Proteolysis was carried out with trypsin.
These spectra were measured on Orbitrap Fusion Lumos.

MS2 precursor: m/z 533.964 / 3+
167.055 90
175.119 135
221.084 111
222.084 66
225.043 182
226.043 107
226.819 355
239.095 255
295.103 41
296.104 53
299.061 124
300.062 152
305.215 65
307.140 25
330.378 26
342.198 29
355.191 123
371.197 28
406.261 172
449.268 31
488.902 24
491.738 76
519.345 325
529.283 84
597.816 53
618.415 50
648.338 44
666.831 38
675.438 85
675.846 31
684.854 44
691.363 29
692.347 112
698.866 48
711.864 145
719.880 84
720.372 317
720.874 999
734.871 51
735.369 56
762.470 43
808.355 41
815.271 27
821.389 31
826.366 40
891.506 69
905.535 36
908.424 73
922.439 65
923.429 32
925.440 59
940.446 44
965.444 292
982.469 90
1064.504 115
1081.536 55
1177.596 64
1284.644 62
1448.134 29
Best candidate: (+304.21)-TLVGSEYNTRR
Probability: 99%
Mods: a TMTpro tag on the N-terminus
Bonds covered: 7 of 10
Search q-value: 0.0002
Fragment matches:
167.055 90 n/a
175.119 135 y1+
221.084 111 n/a
222.084 66 n/a
225.043 182 n/a
226.043 107 n/a
226.819 355 n/a
239.095 255 n/a
295.103 41 n/a
296.104 53 n/a
299.061 124 n/a
300.062 152 n/a
305.215 65 intact tag
307.140 25 n/a
330.378 26 n/a
342.198 29 n/a
355.191 123 y5++
371.197 28 n/a
406.261 172 b1+
449.268 31 n/a
488.902 24 n/a
491.738 76 y8++
519.345 325 b2+
529.283 84 y4-NH3+
597.816 53 y10++
618.415 50 b3+
648.338 44 n/a
666.831 38 n/a
675.438 85 b4+
675.846 31 n/a
684.854 44 n/a
691.363 29 y5-H2O+
692.347 112 y5-NH3+
698.866 48 n/a
711.864 145 n/a
719.880 84 n/a
720.372 317 n/a
720.874 999 n/a
734.871 51 n/a
735.369 56 n/a
762.470 43 b5+
808.355 41 n/a
815.271 27 n/a
821.389 31 y6-NH3+
826.366 40 n/a
891.506 69 b6+
905.535 36 n/a
908.424 73 y7-NH3+
922.439 65 n/a
923.429 32 n/a
925.440 59 y7+
940.446 44 n/a
965.444 292 y8-NH3+
982.469 90 y8+
1064.504 115 y9-NH3+
1081.536 55 y9+
1177.596 64 y10-NH3+
1284.644 62 n/a
1448.134 29 n/a